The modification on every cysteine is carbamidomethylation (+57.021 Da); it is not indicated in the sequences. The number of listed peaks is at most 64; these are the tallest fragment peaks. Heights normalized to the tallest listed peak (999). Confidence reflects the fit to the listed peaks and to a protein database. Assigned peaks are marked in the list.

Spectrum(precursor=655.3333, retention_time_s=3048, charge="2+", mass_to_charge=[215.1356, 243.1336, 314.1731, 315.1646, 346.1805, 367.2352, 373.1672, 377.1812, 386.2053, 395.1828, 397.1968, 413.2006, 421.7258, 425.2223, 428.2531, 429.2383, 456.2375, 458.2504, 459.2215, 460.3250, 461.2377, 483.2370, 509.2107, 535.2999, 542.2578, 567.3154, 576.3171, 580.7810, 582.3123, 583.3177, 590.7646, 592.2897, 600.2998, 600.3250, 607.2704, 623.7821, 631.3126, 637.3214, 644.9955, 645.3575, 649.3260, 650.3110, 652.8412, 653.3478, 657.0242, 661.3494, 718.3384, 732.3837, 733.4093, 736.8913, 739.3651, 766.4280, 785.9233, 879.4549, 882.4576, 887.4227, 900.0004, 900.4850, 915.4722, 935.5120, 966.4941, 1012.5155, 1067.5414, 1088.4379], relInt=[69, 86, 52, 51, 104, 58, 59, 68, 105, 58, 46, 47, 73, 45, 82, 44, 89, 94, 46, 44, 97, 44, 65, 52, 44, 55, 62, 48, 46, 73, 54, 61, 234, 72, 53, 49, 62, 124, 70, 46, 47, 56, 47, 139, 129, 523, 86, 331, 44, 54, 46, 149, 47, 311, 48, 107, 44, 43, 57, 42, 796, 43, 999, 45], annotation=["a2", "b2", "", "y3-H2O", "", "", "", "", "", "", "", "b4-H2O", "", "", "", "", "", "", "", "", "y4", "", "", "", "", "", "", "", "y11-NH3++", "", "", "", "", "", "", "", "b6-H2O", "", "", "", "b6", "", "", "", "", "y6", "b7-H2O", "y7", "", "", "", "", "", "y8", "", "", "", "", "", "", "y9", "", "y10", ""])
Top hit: EITSFASLQEGK - 99%
Elemental formula: C57H92N14O21; Calculated mass: 1308.6561 Da; Explained intensity: 51%; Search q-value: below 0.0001; Measured neutral mass: 1308.652 Da

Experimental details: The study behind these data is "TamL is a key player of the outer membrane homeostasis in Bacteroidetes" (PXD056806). The biological material was derived from Flavobacterium johnsoniae. Sample details: medium: CYE medium. Digestion: trypsin. The mass spectrometer used for acquisition was timsTOF Pro.